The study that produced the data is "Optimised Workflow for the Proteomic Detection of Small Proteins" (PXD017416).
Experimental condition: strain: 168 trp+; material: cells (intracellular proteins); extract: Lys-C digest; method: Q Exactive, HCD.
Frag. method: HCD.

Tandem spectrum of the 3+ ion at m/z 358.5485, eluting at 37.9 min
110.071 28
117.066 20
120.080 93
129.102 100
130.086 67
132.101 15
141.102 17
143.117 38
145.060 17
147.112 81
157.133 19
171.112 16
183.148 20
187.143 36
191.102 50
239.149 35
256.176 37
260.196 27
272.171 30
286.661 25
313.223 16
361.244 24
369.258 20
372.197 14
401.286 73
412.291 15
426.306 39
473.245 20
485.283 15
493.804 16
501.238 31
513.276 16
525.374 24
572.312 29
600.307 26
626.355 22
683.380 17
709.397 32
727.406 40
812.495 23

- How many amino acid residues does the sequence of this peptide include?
  Residue count: 10.

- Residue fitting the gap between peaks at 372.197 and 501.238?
  The difference is 129.041, which corresponds to glutamate (E), residue mass 129.043.

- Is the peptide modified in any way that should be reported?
  No, nothing to report.

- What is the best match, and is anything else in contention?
  SGAREVLTIK (near certain)

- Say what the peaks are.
  a2 117.066; y1-H2O 129.102; y1-NH3 130.086; b2 145.060; y1 147.112; y2 260.196; y3 361.244; b4 372.197; a5 473.245; y9-NH3^2 485.283; y9^2 493.804; b5 501.238; a6 572.312; b6 600.307